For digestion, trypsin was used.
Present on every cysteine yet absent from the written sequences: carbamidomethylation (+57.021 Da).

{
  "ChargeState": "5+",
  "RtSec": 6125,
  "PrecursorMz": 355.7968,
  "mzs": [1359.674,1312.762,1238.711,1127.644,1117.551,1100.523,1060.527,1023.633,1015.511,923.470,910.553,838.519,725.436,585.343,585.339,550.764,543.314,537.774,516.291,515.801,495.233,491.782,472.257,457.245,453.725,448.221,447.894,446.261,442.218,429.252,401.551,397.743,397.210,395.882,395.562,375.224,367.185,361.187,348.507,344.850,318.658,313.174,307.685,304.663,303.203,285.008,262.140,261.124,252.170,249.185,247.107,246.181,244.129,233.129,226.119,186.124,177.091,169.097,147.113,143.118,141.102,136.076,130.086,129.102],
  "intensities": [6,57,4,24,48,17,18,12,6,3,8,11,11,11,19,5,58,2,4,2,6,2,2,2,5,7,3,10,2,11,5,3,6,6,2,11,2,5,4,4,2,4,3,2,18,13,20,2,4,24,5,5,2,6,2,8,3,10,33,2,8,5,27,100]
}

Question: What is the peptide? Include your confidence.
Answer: KKGSDHAAQHGIELGVK (high); else KKASDHAAQHGVELGVK (very low)
The evidence is split between these peptides.

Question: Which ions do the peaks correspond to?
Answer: 129.10 is b2++ | 130.09 is y1-NH3 | 147.11 is y1 | 246.18 is y2 | 303.20 is y3 | 318.66 is b6-NH3++ | 453.73 is b9-NH3++ | 550.76 is b11-NH3++ | 923.47 is b9 | 1060.53 is b10 | 1100.52 is b11-NH3 | 1117.55 is b11 | 1359.67 is b13